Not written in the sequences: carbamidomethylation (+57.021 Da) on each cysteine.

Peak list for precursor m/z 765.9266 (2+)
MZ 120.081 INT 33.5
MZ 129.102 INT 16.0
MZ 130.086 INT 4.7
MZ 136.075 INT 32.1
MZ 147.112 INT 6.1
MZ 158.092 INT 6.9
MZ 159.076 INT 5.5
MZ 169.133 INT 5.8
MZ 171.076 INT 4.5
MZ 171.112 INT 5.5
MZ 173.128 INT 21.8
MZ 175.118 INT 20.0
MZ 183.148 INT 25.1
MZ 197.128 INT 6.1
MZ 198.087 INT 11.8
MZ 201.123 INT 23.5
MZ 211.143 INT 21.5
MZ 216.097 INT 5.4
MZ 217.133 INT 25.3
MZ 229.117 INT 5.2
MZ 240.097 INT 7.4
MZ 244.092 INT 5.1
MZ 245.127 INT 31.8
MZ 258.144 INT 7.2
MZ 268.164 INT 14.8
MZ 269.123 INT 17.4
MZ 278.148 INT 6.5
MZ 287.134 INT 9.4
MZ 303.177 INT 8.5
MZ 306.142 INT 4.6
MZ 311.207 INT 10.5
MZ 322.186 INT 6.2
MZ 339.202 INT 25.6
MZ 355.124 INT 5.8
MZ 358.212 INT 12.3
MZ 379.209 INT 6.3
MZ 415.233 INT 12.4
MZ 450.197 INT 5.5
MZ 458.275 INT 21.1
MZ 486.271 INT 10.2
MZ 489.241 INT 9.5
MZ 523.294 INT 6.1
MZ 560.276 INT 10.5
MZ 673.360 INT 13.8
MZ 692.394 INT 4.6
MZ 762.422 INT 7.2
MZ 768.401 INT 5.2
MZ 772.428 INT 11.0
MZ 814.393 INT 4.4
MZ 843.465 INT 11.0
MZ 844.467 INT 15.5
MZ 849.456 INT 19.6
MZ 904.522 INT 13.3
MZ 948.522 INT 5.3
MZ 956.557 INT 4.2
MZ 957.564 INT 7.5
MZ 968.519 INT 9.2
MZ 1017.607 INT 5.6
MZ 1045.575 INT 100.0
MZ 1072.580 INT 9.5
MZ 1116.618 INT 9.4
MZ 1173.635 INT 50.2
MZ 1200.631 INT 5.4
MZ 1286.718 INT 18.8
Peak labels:
175.12 y1 +R
762.42 y7
849.46 y8 +S
948.52 y9 +V
1045.58 y10 +P
523.29 y10++
1116.62 y11 +A
1173.64 y12 +G
1286.72 y13 +I
692.39 y14++ +P
245.13 b2 +FP
358.21 b3 +I
415.23 b4 +G
486.27 b5 +A
158.09 y1-NH3
217.13 a2
458.28 a5
169.13 int. PV-CO
171.11 int. IG
183.15 int. PI-CO
197.13 int. PV
211.14 int. PI
258.14 int. SGL
268.16 int. PIG
339.20 int. PIGA
120.08 Imm-F
Proposed peptides: {"FPIGAPVSGLQAFAR": "very strong"}
Calculated monoisotopic mass: 1529.8354 Da
From protein: Zeta-carotene desaturase, chloroplastic/chromoplastic (ZDS, B7FPC4)
Residues: 182-196
Measured neutral mass: 1529.839 Da
Residues whose order the peaks leave open: G9-A14

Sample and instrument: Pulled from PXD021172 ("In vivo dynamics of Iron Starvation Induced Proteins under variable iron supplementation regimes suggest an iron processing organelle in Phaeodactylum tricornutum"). This one is from Phaeodactylum tricornutum. The sample: material: cells. Digest: trypsin. Spectra were acquired on Q Exactive Plus.